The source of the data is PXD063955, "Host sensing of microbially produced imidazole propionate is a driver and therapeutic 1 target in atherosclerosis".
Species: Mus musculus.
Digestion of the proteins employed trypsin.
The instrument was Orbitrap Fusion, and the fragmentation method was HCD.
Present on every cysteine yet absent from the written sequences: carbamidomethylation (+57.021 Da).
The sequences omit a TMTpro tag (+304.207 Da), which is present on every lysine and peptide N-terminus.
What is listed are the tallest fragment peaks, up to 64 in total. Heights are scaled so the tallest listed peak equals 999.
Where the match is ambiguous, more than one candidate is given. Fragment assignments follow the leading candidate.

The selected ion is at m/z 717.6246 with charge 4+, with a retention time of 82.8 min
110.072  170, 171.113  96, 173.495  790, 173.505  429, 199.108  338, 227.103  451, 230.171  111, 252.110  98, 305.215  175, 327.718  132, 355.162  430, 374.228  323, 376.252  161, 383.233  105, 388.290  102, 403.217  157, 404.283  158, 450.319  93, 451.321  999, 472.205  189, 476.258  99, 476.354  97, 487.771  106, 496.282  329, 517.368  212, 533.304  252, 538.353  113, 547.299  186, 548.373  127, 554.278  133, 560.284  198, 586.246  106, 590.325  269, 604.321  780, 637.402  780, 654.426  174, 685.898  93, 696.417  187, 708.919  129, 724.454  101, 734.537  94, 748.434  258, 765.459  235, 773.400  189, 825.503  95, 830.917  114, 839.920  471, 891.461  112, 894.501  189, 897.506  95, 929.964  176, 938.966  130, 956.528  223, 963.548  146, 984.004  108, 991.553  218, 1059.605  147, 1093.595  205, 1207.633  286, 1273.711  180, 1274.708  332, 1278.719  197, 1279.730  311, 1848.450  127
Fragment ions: y1 451.321 | y2 637.402 | y3 765.459 | y3 2+ 383.233 | y4 894.501 | y5 991.553 | y5 2+ 496.282 | b1 404.283 | b2 517.368 | b3 654.426 | b3 2+ 327.718 | b6 956.528 | b7 1093.595 | b7 2+ 547.299 | b8 1207.633 | b8 2+ 604.321 | b8 3+ 403.217 | b13 2+ 839.920 | b13 3+ 560.284 | b15 2+ 938.966 | y3-NH3 748.434 | y5-NH3 2+ 487.771 | b12-H2O 2+ 773.400 | b15-H2O 2+ 929.964 | internal PT-CO 171.113 | internal PT 199.108 | internal PE 227.103 | internal HN 252.110 | internal PEQ 355.162 | internal PTGTD 472.205 | imm H 110.072 | cleaved tag 305.215
Possible sequences:
#1 VLHACAHNPTGTDPTPEQWK, high, 99%
Molecular formula: C114[13C]14H197N31[15N]4O37S; Precursor mass error: +0.4 ppm; Intensity explained: 61%; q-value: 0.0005; Source protein: Aspartate aminotransferase, cytoplasmic (Got1, P05201); Residues: 188-207; Protein's organism: Mus musculus; Observed mass: 2866.469 Da; Peptide ends: one end was not made by the enzyme; Order taken from the database: A4-A6, P9-D13, P14-T15